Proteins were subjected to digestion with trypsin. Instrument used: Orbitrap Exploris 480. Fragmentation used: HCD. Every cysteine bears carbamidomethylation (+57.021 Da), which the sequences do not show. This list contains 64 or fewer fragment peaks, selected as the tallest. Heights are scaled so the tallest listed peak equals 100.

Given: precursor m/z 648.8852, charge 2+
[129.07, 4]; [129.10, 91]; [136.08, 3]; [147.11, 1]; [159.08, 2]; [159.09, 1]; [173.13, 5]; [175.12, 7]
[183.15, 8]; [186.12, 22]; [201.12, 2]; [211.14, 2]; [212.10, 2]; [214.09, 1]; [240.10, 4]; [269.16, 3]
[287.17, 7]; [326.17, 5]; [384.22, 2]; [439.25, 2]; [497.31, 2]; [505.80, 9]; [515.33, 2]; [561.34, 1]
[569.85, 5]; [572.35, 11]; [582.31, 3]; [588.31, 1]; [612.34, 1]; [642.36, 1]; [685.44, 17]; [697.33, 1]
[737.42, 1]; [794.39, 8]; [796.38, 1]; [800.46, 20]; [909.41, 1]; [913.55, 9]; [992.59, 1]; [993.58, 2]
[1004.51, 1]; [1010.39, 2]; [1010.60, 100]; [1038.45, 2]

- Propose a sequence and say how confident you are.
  {"TGKPIDLGGLAVR": "99%"}

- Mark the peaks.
  159.08: b2; 175.12: y1; 183.15: internal PI-CO; 186.12: internal GK; 211.14: internal PI; 269.16: b3-H2O; 287.17: b3; 326.17: internal PID; 384.22: b4; 439.25: internal PIDL; 497.31: b5; 505.80: y10(2+); 515.33: y5; 561.34: y11-NH3(2+); 569.85: y11(2+); 572.35: y6; 612.34: b6; 685.44: y7; 800.46: y8; 913.55: y9; 992.59: y10-H2O; 993.58: y10-NH3; 1010.60: y10

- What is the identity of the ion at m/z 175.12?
  Peak at m/z 175.12, assigned y1: the last residue (R), charge 1+.

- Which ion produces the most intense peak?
  The peak at m/z 1010.60 is assigned to y10, which represents the last 10 residues (PIDLGGLAVR), charge 1+.